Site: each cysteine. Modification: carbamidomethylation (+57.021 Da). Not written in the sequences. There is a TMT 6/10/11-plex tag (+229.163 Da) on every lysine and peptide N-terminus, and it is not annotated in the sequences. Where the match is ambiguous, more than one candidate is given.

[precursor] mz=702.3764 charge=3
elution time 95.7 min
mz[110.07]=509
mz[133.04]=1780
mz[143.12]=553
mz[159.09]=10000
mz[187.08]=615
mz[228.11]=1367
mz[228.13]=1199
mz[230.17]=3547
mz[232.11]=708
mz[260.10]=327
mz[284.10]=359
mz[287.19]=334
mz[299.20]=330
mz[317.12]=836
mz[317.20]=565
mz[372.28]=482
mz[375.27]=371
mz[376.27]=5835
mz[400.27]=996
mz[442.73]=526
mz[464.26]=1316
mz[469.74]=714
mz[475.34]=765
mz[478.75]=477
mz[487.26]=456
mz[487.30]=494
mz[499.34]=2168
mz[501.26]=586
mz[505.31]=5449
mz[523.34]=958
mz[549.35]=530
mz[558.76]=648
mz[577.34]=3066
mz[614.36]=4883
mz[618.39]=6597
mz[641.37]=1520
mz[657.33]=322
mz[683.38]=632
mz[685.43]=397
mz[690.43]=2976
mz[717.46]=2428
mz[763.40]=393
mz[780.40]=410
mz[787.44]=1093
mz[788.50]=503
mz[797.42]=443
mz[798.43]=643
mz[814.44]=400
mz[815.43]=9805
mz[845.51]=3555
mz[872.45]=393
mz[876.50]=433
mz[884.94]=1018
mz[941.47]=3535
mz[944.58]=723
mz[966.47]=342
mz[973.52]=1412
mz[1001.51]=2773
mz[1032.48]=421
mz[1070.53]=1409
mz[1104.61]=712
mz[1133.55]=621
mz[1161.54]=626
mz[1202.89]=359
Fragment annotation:
376.27 → y1 +K
505.31 → y2 +E
618.39 → y3 +L
717.46 → y4 +V
788.50 → y5 +A
845.51 → y6 +G
944.58 → y7 +V
1104.61 → y8 +C
287.19 → b1 +G
400.27 → b2 +L
499.34 → b3 +V
614.36 → b4 +D
815.43 → b6 +SN
1001.51 → b7 +W
1161.54 → b8 +C
487.30 → y2-H2O
683.38 → b5-H2O
797.42 → b6-H2O
372.28 → a2
787.44 → a6
973.52 → a7
1133.55 → a8
228.13 → internal VGA
232.11 → internal CV-CO
260.10 → internal CV
317.12 → internal CVG
133.04 → C(cam) immonium
159.09 → W immonium
230.17 → whole tag
Assignment: GLVDSNWCVGAVLEK
Assignment confidence: high
Next best: none
Mods: only the fixed ones
Formula: C88[13C]8H155N21[15N]2O27S
Error: -15.1 ppm
Intensity explained: 71%
Backbone bonds with an ion: 13 of 14
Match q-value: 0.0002
Order taken from the database: S5-N6

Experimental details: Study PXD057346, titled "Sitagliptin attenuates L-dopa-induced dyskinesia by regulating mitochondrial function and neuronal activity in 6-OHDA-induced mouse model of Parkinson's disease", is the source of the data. Organism of origin: Mus musculus. Sample details: run type: fraction series; material: striatum; mixed conditions: vehicle + L-dopa and sitagliptin + L-dopa; fraction: fraction 11. For digestion, trypsin was used. MS/MS on Orbitrap Exploris 240, fragmentation by HCD.